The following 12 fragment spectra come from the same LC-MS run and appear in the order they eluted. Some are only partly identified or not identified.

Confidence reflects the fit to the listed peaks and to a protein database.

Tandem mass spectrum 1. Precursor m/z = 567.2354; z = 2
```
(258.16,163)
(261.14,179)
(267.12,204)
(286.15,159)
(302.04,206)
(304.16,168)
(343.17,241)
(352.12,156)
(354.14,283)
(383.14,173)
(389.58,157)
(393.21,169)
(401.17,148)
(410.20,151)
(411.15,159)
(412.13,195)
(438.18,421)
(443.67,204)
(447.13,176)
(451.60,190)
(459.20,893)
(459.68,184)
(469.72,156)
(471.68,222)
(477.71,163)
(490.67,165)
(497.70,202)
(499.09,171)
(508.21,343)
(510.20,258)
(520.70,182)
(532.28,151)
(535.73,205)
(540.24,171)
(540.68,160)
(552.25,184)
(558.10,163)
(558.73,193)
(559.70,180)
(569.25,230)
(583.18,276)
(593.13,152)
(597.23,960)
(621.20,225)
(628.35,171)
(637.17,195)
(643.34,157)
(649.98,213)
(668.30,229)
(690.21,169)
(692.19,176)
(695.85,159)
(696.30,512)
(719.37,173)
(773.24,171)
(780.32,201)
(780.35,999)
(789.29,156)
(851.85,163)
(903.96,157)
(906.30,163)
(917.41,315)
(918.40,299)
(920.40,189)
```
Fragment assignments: 438.18 = y4 | 780.35 = y7 | 917.41 = y8 | 459.20 = y8^2 | 354.14 = b3 | 411.15 = b4 | 597.23 = b5 | 696.30 = b6 | 569.25 = a5 | 558.73 = prec-17^2 | 343.17 = GWV internal
Potential peptides:
#1 SEHGWVMCGK (confidence 30%)

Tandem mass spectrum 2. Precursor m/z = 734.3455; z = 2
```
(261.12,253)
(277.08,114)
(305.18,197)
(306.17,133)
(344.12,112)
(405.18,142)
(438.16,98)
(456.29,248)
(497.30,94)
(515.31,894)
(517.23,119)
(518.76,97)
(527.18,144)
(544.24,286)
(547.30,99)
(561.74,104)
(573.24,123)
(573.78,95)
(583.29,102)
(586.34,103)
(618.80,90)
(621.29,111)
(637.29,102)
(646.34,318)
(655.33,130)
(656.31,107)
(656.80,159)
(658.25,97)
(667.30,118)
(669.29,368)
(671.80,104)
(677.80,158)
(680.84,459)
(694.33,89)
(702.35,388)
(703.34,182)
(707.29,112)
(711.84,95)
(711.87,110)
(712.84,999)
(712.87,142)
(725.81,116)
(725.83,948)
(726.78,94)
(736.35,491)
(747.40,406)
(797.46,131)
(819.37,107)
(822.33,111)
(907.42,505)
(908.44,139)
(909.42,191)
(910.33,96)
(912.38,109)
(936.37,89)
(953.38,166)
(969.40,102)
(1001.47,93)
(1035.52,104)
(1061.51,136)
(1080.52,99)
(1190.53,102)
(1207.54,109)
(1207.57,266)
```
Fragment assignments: 305.18 = y3 | 515.31 = y5 | 646.34 = y6 | 747.40 = y7 | 907.42 = y8 | 1207.57 = y10 | 677.80 = y11^2 | 261.12 = b2 | 822.33 = b6 | 953.38 = b7 | 497.30 = y5-18 | 1061.51 = y9-17 | 1190.53 = y10-17 | 669.29 = y11-17^2 | 544.24 = b4-17 | 936.37 = b7-17 | 702.35 = prec-64^2 | 725.83 = prec-17^2
Potential peptides:
#1 IM[Oxidation]EK[Carbamyl]C[Carbamidomethyl]TMPLTGK (confidence 85%)

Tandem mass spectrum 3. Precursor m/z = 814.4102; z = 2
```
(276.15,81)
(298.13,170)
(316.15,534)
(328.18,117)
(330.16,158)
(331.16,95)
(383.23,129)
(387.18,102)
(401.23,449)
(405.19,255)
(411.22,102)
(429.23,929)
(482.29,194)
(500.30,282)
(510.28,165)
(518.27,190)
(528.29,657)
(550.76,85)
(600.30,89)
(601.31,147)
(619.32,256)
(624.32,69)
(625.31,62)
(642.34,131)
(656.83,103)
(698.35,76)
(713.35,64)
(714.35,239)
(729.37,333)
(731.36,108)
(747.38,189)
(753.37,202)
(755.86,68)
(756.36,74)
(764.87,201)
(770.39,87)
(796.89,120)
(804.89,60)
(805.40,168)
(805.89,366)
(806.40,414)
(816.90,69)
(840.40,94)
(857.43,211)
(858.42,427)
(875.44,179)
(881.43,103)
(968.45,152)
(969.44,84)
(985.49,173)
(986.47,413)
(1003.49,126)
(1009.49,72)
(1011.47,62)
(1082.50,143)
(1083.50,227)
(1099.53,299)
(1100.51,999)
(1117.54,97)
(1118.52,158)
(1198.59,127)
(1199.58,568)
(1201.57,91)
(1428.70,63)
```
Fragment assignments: 276.15 = y2 | 405.19 = y3 | 518.27 = y4 | 619.32 = y5 | 747.38 = y6 | 875.44 = y7 | 986.47 = y8 | 1100.51 = y9 | 550.76 = y9^2 | 1199.58 = y10 | 600.30 = y10^2 | 656.83 = y11^2 | 714.35 = y12^2 | 764.87 = y13^2 | 316.15 = b3 | 429.23 = b4 | 528.29 = b5 | 642.34 = b6 | 753.37 = b7 | 881.43 = b8 | 1009.49 = b9 | 387.18 = y3-18 | 601.31 = y5-18 | 729.37 = y6-18 | 857.43 = y7-18 | 858.42 = y7-17 | 968.45 = y8-18 | 969.44 = y8-17 | 1082.50 = y9-18 | 1083.50 = y9-17 | 755.86 = y13-18^2 | 756.36 = y13-17^2 | 298.13 = b3-18 | 411.22 = b4-18 | 510.28 = b5-18 | 624.32 = b6-18 | 625.31 = b6-17 | 401.23 = a4 | 500.30 = a5 | 805.40 = prec-18^2 | 805.89 = prec-17^2 | 328.18 = DLV internal | 330.16 = TDL internal | 806.40 = prec-17^2 iso1
Potential peptides:
#1 VTDLVNQ[Ammonia-loss]QQTLEEK (confidence 20%)
#2 VTDLVNQQ[Ammonia-loss]QTLEEK (confidence 15%)

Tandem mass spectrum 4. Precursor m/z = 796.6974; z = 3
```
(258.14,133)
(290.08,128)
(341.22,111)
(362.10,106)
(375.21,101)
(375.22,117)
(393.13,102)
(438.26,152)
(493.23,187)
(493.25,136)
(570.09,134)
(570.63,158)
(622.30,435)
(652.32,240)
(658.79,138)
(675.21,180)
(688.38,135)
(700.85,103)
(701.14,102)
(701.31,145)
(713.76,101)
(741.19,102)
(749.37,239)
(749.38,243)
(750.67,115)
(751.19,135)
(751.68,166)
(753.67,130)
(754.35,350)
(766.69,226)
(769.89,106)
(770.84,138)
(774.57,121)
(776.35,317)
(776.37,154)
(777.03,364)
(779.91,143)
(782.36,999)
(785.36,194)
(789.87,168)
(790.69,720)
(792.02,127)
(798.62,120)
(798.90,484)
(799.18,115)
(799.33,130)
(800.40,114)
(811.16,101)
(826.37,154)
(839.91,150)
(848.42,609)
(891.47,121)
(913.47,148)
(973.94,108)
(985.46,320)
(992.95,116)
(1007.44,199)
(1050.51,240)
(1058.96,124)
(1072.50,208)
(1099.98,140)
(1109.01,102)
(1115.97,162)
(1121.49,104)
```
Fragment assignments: 375.22 = y3 | 688.38 = y6 | 848.42 = y7 | 985.46 = y8 | 493.25 = y8^2 | 1072.50 = y9 | 622.30 = y10^2 | 290.08 = b2 | 658.79 = b10^2 | 770.84 = b12^2 | 1007.44 = b16^2 | 1121.49 = b18^2 | 258.14 = y2-18 | 839.91 = y14-17^2 | 675.21 = b5-18 | 790.69 = prec-18^3
Potential peptides:
#1 EC[Carbamidomethyl]C[Carbamidomethyl]DKPLLEK[Carbamyl]SHC[Carbamidomethyl]IAEVEK (confidence 40%)

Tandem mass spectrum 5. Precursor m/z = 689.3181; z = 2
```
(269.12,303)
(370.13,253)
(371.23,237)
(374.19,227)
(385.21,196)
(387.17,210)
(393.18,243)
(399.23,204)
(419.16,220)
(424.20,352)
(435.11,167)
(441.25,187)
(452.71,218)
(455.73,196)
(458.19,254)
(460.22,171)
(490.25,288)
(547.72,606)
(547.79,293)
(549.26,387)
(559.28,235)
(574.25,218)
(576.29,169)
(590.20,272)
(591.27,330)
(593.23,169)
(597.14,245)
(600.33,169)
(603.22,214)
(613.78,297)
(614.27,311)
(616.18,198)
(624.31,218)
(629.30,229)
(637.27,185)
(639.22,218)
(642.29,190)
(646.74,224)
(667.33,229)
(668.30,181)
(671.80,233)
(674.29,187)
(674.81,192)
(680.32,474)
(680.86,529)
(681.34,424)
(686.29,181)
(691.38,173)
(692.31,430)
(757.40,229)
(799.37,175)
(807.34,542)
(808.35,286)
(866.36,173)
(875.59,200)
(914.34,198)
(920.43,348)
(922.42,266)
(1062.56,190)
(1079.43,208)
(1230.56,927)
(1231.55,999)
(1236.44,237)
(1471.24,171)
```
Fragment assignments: 591.27 = y4 | 692.31 = y5 | 807.34 = y6 | 920.43 = y7 | 1230.56 = y10 | 387.17 = b3 | 458.19 = b4 | 1231.55 = b10 | 574.25 = y4-17 | 370.13 = b3-17 | 668.30 = b6-18 | 680.32 = prec-18^2
Potential peptides:
#1 FQ[Ammonia-loss]QAIDTWEEK (confidence 20%)
#2 FQQ[Ammonia-loss]AIDTWEEK (confidence 20%)

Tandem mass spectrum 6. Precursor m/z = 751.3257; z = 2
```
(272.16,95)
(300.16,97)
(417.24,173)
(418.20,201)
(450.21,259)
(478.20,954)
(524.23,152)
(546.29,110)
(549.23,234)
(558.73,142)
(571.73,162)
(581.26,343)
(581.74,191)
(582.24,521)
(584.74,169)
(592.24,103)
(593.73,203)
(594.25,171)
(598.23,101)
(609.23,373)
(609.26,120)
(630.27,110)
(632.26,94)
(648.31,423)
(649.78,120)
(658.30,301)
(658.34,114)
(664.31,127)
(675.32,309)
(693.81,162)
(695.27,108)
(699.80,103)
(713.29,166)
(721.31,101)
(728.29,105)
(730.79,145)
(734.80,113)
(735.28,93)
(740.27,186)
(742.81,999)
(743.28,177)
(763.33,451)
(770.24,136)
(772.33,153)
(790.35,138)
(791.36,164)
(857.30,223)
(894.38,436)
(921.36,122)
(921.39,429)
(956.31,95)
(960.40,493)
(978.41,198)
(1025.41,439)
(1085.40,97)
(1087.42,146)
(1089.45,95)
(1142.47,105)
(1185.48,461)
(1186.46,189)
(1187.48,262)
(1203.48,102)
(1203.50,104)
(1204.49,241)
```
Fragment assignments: none made
Potential peptides: no reliable match

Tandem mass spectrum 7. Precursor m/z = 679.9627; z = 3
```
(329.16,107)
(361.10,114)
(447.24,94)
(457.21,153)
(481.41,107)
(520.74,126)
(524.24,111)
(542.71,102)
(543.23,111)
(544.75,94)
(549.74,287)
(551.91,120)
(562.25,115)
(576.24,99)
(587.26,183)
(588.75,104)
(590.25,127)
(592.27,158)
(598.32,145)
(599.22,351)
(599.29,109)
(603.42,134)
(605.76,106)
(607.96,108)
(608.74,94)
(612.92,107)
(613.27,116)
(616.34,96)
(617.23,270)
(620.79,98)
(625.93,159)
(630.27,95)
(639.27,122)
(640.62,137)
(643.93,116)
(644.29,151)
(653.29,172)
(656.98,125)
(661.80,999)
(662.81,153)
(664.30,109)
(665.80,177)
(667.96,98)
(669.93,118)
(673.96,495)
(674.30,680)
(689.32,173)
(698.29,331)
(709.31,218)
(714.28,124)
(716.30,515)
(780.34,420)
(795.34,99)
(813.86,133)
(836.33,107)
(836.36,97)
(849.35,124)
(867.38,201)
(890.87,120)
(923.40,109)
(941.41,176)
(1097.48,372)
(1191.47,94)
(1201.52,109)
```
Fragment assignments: 709.31 = y6 | 780.34 = y7 | 867.38 = y8 | 1097.48 = y10 | 613.27 = y11^2 | 661.80 = y12^2 | 890.87 = y16^2 | 617.23 = b5 | 716.30 = b6 | 941.41 = b8 | 544.75 = b9^2 | 849.35 = y8-18 | 653.29 = y12-17^2 | 599.22 = b5-18 | 698.29 = b6-18 | 795.34 = b7-18 | 923.40 = b8-18 | 673.96 = prec-18^3 | 674.30 = prec-17^3
Potential peptides:
#1 EKEDDVPQFT[Dehydrated]SAGENFDK (confidence 80%)
#2 EKEDDVPQFTS[Dehydrated]AGENFDK (confidence 10%)

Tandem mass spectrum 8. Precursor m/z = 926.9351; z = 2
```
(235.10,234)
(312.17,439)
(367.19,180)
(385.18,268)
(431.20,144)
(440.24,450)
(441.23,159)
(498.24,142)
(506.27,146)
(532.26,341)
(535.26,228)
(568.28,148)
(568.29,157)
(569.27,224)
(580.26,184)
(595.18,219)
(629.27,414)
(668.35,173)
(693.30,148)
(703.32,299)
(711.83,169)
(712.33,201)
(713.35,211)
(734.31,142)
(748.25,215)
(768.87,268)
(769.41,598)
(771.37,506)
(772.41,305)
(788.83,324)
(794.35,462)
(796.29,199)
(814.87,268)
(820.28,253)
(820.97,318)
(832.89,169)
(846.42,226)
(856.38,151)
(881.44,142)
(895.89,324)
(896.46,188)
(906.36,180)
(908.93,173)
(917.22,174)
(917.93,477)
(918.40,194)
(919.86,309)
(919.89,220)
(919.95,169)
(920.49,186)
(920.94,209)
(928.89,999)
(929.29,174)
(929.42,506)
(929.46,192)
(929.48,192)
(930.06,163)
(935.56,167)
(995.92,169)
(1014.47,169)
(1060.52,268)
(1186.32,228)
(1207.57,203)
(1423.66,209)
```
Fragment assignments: 312.17 = y2 | 440.24 = y3 | 569.27 = y4 | 668.35 = y5 | 769.41 = y6 | 1060.52 = y8 | 1207.57 = y9 | 711.83 = y11^2 | 832.89 = y13^2 | 431.20 = b4 | 532.26 = b5 | 703.32 = y11-17^2 | 629.27 = b6-17 | 917.93 = prec-18^2 | 712.33 = y11^2 iso1
Potential peptides:
#1 STELTNFYQTVQ[Deamidated]QHR (confidence 70%)
#2 STELTNFYQTVQQ[Deamidated]HR (confidence 10%)
#3 STELTNFYQ[Deamidated]TVQQHR (confidence 5%)

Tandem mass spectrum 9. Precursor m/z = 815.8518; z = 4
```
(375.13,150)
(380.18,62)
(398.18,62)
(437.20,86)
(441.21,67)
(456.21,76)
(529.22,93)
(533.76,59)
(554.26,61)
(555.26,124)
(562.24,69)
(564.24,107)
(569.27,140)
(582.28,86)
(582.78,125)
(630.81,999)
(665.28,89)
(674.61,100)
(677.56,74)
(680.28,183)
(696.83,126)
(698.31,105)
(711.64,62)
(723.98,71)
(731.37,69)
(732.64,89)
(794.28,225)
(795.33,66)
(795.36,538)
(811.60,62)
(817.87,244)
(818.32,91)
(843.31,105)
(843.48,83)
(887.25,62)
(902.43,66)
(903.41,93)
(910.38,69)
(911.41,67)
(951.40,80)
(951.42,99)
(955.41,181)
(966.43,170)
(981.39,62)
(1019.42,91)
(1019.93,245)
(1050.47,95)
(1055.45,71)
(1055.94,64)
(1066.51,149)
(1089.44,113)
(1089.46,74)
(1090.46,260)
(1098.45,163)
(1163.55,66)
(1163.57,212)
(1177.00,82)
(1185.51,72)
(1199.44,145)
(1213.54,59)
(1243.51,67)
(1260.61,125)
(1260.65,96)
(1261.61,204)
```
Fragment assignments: 441.21 = y3 | 569.27 = y5 | 698.31 = y6 | 795.36 = y7 | 398.18 = y7^2 | 966.43 = y9 | 843.31 = b7 | 529.22 = b9^2 | 1019.42 = b17^2 | 1098.45 = b19^2 | 732.64 = b19^3 | 1089.44 = b19-18^2 | 811.60 = prec-17^4
Potential peptides:
#1 LHC[Carbamidomethyl]NSAC[Carbamidomethyl]LTNTIHC[Carbamidomethyl]PEEASVGNPEGAFM[Oxidation]K (confidence 85%)

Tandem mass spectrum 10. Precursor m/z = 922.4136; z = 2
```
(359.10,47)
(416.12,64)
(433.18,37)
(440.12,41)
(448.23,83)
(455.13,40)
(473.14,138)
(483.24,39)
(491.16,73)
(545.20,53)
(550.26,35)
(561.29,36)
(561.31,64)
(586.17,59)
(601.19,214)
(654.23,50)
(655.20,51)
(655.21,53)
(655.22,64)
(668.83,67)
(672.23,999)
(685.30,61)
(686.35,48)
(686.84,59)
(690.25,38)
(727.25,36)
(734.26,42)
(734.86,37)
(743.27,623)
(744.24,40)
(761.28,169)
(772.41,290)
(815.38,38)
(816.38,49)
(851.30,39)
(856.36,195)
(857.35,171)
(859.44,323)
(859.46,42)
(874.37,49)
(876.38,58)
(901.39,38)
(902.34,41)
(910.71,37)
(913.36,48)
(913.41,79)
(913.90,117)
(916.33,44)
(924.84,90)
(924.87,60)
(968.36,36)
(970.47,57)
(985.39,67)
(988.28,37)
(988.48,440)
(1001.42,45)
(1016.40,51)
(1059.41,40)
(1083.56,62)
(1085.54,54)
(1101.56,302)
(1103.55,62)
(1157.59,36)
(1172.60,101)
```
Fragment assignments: 448.23 = y3 | 561.31 = y4 | 772.41 = y6 | 859.44 = y7 | 988.48 = y8 | 1101.56 = y9 | 1172.60 = y10 | 686.35 = y12^2 | 359.10 = b3 | 416.12 = b4 | 473.14 = b5 | 601.19 = b6 | 672.23 = b7 | 743.27 = b8 | 856.36 = b9 | 985.39 = b10 | 970.47 = y8-18 | 1083.56 = y9-18 | 734.86 = y14-17^2 | 455.13 = b5-18 | 654.23 = b7-18 | 655.21 = b7-17 | 968.36 = b10-17 | 913.41 = prec-18^2 | 913.90 = prec-17^2 | 686.84 = y12^2 iso1
Potential peptides:
#1 [Glu->pyro-Glu]-ESC[Carbamidomethyl]GGQAAIESPNLC[Carbamidomethyl]LR (confidence 75%)

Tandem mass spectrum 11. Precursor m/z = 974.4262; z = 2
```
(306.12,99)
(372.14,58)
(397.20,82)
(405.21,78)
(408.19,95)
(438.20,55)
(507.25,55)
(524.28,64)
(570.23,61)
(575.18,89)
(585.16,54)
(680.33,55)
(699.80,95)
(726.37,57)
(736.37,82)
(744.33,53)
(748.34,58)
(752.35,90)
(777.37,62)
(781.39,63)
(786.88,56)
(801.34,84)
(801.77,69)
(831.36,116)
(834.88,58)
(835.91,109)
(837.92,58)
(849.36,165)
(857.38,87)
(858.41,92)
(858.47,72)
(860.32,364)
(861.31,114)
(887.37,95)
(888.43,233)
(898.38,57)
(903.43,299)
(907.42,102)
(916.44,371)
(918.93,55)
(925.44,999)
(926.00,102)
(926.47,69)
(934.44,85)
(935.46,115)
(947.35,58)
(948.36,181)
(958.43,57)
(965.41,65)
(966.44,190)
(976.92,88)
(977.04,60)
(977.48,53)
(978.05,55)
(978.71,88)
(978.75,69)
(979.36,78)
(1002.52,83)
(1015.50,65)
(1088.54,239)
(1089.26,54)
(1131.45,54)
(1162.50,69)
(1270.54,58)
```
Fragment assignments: 408.19 = y3 | 575.18 = y4 | 860.32 = y7 | 947.35 = y8 | 1131.45 = y10 | 857.38 = y15^2 | 405.21 = b4 | 680.33 = b6 | 888.43 = b8 | 1088.54 = b10 | 849.36 = y8-98 | 925.44 = prec-98^2 | 965.41 = prec-18^2
Potential peptides:
#1 YALGFQHALSPSTS[Phospho]TC[Carbamidomethyl]K (confidence 60%)
#2 YALGFQHALSPS[Phospho]TSTC[Carbamidomethyl]K (confidence 15%)
#3 YALGFQHALSPSTST[Phospho]C[Carbamidomethyl]K (confidence 10%)
#4 YALGFQHALSPST[Phospho]STC[Carbamidomethyl]K (confidence 10%)

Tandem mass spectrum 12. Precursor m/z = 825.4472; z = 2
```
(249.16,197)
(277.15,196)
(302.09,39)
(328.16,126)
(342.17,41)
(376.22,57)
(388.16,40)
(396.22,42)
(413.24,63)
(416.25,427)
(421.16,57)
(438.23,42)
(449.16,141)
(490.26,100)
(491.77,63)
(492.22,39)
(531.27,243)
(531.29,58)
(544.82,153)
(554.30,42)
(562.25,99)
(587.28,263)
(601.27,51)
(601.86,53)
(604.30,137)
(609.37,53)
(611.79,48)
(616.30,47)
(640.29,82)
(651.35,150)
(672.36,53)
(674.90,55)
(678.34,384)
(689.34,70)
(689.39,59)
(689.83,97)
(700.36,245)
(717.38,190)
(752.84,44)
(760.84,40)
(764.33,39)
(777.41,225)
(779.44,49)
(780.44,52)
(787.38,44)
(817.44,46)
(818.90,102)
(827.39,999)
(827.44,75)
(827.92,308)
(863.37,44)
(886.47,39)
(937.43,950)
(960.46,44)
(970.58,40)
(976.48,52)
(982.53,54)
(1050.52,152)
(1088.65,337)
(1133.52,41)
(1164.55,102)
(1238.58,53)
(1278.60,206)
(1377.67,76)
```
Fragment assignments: 554.30 = y4 | 651.35 = y5 | 779.44 = y6 | 1088.65 = y9 | 544.82 = y9^2 | 674.90 = y11^2 | 302.09 = b3 | 449.16 = b4 | 562.25 = b5 | 982.53 = b9-17 | 491.77 = b9-17^2
Potential peptides:
#1 DDAFLPVLKPHLER (confidence 85%)
Specificity: one end was not made by the enzyme

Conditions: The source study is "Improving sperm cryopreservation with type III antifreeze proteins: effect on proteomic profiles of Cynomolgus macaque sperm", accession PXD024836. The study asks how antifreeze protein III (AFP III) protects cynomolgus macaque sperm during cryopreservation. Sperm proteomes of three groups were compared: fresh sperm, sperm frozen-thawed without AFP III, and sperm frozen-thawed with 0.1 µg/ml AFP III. The sample: organism: Macaca fascicularis; material: sperm. Protein digestion was performed with trypsin. The instrument in this experiment was timsTOF Pro.